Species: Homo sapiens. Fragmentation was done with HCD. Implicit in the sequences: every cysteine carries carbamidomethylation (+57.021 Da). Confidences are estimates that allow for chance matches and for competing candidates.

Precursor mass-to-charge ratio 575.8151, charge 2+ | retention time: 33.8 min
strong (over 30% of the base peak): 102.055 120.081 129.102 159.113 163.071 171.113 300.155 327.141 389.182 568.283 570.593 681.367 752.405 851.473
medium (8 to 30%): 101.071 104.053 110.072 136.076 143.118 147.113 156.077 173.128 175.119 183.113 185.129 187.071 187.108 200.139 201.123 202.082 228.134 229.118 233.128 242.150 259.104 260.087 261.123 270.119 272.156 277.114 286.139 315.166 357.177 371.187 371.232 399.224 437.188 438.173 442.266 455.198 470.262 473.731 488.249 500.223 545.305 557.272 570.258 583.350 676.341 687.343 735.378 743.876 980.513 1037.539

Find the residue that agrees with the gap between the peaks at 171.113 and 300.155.
The gap comes to 129.042. The residue that fits is glutamate (E), residue mass 129.043.

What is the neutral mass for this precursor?
It is 1149.616 Da, since (m/z − 1.00728) × 2 gives that value.

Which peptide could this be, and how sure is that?
LGEVALLQGNH
Estimated confidence: 99%
Alternative assignments: none close

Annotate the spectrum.
  300.155 b3
  752.405 y7
  171.113 b2
  568.283 y5
  681.367 y6
  327.141 y3
  102.055 imm E
  851.473 y8
  438.173 y4-NH3
  286.139 internal GEV
  156.077 y1
  201.123 internal EV-CO
  1037.539 y10
  455.198 y4
  470.262 b5
  229.118 internal EV
  357.177 internal GEVA
  110.072 imm H
  187.071 internal GE
  242.150 internal LQ
  399.224 b4
  437.188 y4-H2O
  270.119 y2
  143.118 a2
  735.378 y7-NH3
  101.071 imm Q
  442.266 a5
  583.350 b6
  185.129 internal AL
  980.513 y9

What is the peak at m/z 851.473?
Peak at m/z 851.473, assigned y8: the last 8 residues (VALLQGNH), charge 1+.

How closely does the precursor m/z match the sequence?
Calc. m/z 575.8144, error +1.2 ppm.

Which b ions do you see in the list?
b2, b3, b4, b5 and b6.

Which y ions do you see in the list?
y1, y2, y3, y4, y5, y6, y7, y8, y9 and y10.